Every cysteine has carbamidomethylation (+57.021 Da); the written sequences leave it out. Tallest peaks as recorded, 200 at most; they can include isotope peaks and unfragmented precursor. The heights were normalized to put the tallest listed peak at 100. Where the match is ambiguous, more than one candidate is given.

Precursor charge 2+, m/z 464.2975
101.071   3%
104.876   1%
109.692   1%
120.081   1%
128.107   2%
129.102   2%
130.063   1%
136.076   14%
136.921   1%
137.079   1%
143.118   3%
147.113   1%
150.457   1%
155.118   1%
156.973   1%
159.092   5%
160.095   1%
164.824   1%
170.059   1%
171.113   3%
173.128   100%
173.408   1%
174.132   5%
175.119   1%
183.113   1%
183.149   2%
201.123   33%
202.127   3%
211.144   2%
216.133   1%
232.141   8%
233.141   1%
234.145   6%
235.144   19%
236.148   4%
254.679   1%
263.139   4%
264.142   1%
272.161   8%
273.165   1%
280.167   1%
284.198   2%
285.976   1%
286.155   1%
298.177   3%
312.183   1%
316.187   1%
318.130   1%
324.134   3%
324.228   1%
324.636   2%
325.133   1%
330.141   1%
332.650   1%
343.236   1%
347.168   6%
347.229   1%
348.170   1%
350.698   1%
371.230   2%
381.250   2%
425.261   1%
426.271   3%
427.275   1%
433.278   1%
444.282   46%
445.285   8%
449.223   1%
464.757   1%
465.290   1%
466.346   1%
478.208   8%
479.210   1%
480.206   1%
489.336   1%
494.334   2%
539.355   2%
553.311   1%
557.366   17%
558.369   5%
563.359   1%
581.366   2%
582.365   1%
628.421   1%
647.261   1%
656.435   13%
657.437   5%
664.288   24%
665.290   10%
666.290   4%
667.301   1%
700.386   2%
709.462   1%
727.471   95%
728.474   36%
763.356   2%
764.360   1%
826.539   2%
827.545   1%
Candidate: TVAVLPLSK, 99%
Monoisotopic mass: 926.5801 Da | Matched intensity: 74% | Backbone bonds with an ion: 8 of 8 | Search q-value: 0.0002 | From protein: Glycine--tRNA ligase (glyQS, A0A0D8FUN0) | Protein positions: 341-349 | Taxon: Ferrimicrobium acidiphilum | Cleavage: one end was not made by the enzyme
Annotated peaks: 173.128 [a_2]; 727.471 [y_7]; 444.282 [y_4]; 728.474 [y_7 isotope]; 201.123 [b_2]; 557.366 [y_5]; 656.435 [y_6]; 272.161 [b_3]; 445.285 [y_4 isotope]; 234.145 [y_2]; 174.132 [a_2 isotope]; 558.369 [y_5 isotope]; 657.437 [y_6 isotope]; 426.271 [y_4-H2O]; 171.113 [internal-VA]; 298.177 [internal-PLS]; 202.127 [b_2 isotope]; 143.118 [internal-VA-CO]; 826.539 [y_8]; 129.102 [y_1-H2O]; 539.355 [y_5-H2O]; 381.250 [internal-AVLP]; 211.144 [internal-LP]; 371.230 [b_4]; 183.149 [internal-LP-CO]; 284.198 [internal-AVL]; 581.366 [b_6]; 343.236 [a_4]; 347.229 [y_3]; 709.462 [y_7-H2O]; 324.228 [internal-LPL]; 280.167 [internal-PLS-H2O]; 216.133 [y_2-H2O]; 582.365 [b_6 isotope]; 147.113 [y_1]; 273.165 [b_3 isotope]; 427.275 [y_4-H2O isotope]; 827.545 [y_8 isotope]; 563.359 [b_6-H2O]; 183.113 [b_2-H2O]

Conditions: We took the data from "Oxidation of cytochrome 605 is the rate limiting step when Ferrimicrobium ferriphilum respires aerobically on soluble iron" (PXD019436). The biological material was derived from Ferrimicrobium acidiphilum DSM 19497. Protein digestion was performed with trypsin. MS2 spectra: HCD, acquired on Orbitrap Fusion.